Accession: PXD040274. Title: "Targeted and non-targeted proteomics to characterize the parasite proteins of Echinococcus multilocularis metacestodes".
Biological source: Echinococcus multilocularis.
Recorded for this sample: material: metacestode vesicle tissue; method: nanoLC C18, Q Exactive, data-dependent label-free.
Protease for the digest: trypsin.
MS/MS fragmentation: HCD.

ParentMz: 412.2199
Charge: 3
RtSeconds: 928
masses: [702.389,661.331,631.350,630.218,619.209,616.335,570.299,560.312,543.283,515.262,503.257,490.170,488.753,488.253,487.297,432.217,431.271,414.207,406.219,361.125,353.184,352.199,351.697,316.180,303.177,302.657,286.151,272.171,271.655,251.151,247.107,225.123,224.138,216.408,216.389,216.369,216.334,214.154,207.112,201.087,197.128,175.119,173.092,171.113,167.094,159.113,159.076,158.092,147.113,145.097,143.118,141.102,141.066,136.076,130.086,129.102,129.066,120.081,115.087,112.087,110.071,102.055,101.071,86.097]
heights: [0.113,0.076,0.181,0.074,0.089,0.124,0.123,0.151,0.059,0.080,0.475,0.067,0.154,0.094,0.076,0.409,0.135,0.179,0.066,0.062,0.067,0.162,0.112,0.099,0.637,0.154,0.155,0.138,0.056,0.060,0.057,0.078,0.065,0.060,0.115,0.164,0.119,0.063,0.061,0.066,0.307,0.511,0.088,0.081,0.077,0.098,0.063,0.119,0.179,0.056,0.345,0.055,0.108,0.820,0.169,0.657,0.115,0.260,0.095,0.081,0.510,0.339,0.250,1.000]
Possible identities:
1) QLQYAAEQRK	90%
PTMs: none; Calculated monoisotopic mass: 1233.6466 Da; Precursor mass error: -7.0 ppm; Bond coverage: 5 of 9; From protein: Spectrin beta chain (EmuJ_000849000, A0A068YF82); Precursor neutral mass: 1233.638 Da
Fragment annotation:
  86.097 immonium L/I
  101.071 a1
  102.055 immonium E
  112.087 immonium R-NH3
  129.102 y1-H2O
  130.086 y1-NH3
  136.076 immonium Y
  147.113 y1
  214.154 a2
  224.138 b2-H2O
  225.123 b2-NH3
  271.655 y4-H2O^2+
  316.180 y5^2+
  351.697 y6^2+
  352.199 b3-H2O
  353.184 b3-NH3
  406.219 parent-H2O^3+
  414.207 int. EQR
  431.271 y3
  488.253 y8-H2O^2+
  515.262 b4-H2O
  543.283 y4-NH3
  560.312 y4
  631.350 y5
  702.389 y6